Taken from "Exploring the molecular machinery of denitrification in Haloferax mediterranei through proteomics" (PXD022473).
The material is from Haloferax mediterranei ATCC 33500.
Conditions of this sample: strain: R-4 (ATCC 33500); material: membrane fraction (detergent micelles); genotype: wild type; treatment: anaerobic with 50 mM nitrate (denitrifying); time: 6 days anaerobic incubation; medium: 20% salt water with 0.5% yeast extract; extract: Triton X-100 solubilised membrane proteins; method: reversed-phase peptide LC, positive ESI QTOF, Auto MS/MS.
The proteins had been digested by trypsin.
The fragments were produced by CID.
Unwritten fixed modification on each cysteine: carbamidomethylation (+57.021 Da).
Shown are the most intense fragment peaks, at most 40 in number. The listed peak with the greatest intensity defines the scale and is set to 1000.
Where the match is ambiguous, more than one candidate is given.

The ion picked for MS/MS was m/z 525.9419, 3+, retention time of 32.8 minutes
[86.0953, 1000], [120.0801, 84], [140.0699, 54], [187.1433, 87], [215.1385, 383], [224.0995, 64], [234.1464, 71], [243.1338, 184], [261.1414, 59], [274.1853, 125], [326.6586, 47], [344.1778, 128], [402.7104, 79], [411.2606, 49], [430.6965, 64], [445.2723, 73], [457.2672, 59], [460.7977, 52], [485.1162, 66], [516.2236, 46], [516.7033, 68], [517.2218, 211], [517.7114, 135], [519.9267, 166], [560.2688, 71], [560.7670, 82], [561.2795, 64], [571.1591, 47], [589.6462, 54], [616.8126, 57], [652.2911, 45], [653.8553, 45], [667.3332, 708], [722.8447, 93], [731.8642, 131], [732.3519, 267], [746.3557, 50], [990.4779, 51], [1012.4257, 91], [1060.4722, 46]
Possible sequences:
1. IETLEADGKTDEVR (90%)
Molecular formula: C65H110N18O27 | Monoisotopic mass: 1574.7788 Da | Mass error: +15.9 ppm | Bond coverage: 7 of 13 | Source protein: Glycerol kinase (glpK, I3R4Z8) | Location: 113-126 | Taxon: Haloferax mediterranei | Order taken from the database: A6-D7, G8-E12, V13-R14
Peak annotations: 274.1853 is y2 | 402.7104 is y7²⁺ | 990.4779 is y9 | 560.2688 is y10²⁺ | 616.8126 is y11²⁺ | 667.3332 is y12²⁺ | 731.8642 is y13²⁺ | 243.1338 is b2 | 344.1778 is b3 | 457.2672 is b4 | 722.8447 is y13-H2O²⁺ | 215.1385 is a2 | 519.9267 is p-H2O³⁺ | 86.0953 is L/I immonium | 560.7670 is y10²⁺ M+1